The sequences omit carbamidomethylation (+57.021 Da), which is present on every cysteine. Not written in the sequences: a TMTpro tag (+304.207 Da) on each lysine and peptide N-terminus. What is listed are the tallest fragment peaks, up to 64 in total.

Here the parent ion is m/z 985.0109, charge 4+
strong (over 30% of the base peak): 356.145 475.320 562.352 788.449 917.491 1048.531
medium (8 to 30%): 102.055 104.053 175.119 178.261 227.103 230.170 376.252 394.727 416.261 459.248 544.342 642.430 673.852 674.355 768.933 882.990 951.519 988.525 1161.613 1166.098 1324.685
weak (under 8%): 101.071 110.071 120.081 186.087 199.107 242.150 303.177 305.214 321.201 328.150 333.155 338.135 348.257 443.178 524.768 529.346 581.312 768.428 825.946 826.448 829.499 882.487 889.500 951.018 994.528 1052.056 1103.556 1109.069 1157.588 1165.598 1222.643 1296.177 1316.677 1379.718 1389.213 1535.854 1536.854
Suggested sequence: AVSPEEMLQGFLNNN[+0.9840]SHLDKDCGELILQR, probability 75%; AVSPEEMLQGFLNN[+0.9840]NSHLDKDCGELILQR, probability 20%
Protein match: Serine hydrolase-like protein (Serhl, Q9EPB5); Residues: 164-192; Precursor neutral mass: 3936.014 Da
Fragment annotation (first sequence): 175.119 (y1) | 303.177 (y2) | 416.261 (y3) | 529.346 (y4) | 642.430 (y5) | 988.525 (y8) | 1103.556 (y9) | 1535.854 (y10) | 768.428 (y10++) | 825.946 (y11++) | 882.487 (y12++) | 951.018 (y13++) | 994.528 (y14++) | 1052.056 (y15++) | 1109.069 (y16++) | 1166.098 (y17++) | 1296.177 (y19++) | 1324.685 (y20++) | 376.252 (b1) | 475.320 (b2) | 562.352 (b3) | 788.449 (b5) | 917.491 (b6) | 1048.531 (b7) | 1161.613 (b8) | 544.342 (b3-H2O) | 348.257 (a1) | 889.500 (a6) | 186.087 (int(QG)) | 199.107 (int(PE-CO)) | 227.103 (int(PE)) | 242.150 (int(LQ)) | 333.155 (int(QGF)) | 338.135 (int(PEE-H2O)) | 356.145 (int(PEE)) | 443.178 (int(SPEE)) | 101.071 (imm(Q)) | 102.055 (imm(E)) | 104.053 (imm(M)) | 110.071 (imm(H)) | 120.081 (imm(F)) | 305.214 (whole tag) | 768.933 (y10++ 13C) | 826.448 (y11++ 13C) | 882.990 (y12++ 13C) | 951.519 (y13++ 13C) | 1536.854 (y10 13C)

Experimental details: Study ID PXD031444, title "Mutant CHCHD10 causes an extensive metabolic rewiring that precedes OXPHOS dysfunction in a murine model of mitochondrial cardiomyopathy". Taxonomy: Mus musculus. Experimental condition: material: heart. The peptides come from proteins digested with trypsin. Instrument: Orbitrap Fusion Lumos; fragmentation: HCD.